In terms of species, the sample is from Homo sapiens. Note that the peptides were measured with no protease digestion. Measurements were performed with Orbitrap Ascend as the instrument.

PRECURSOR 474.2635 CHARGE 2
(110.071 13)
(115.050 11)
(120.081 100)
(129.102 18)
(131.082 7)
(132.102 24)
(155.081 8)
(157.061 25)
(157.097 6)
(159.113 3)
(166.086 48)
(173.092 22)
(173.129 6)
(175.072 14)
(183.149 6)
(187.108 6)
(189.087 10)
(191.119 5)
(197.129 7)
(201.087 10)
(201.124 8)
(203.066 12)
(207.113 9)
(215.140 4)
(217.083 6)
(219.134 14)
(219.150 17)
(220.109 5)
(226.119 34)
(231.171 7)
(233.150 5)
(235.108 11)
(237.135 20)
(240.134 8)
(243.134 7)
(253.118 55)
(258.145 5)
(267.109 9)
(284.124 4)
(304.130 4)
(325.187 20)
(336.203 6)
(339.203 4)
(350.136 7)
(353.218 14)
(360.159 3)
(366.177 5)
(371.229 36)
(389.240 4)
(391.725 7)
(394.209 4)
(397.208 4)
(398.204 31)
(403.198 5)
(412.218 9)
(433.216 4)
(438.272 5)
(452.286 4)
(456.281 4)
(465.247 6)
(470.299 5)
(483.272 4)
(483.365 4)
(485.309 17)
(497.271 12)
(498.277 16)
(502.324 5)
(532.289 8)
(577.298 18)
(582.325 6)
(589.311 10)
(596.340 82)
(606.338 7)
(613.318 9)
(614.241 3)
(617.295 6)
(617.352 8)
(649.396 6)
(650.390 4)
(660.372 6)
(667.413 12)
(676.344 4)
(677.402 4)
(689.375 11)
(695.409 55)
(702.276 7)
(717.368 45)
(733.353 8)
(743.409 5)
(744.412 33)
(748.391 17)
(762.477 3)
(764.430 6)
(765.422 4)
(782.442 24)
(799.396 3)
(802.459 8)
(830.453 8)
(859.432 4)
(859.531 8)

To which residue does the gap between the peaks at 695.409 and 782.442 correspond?
The residue mass of serine (S) is 87.032, which matches the gap of 87.033.

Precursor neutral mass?
946.512 Da = 2 × (m/z − 1.00728).

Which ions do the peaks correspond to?
166.086 y1 +F
253.118 y2 +S
577.298 y5 +PQV
258.145 b2 +KE
371.229 b3 +L
596.340 b5 +PQ
695.409 b6 +V
782.442 b7 +S
391.725 b7^2
235.108 y2-18
240.134 b2-18
353.218 b3-18
677.402 b6-18
339.203 b6-18^2
764.430 b7-18
765.422 b7-17
667.413 a6
325.187 PQV internal
412.218 PQVS internal
438.272 LPQV internal
120.081 F immonium

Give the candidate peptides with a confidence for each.
KELPQVSF (confidence 99%)

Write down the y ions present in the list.
y1, y2 and y5.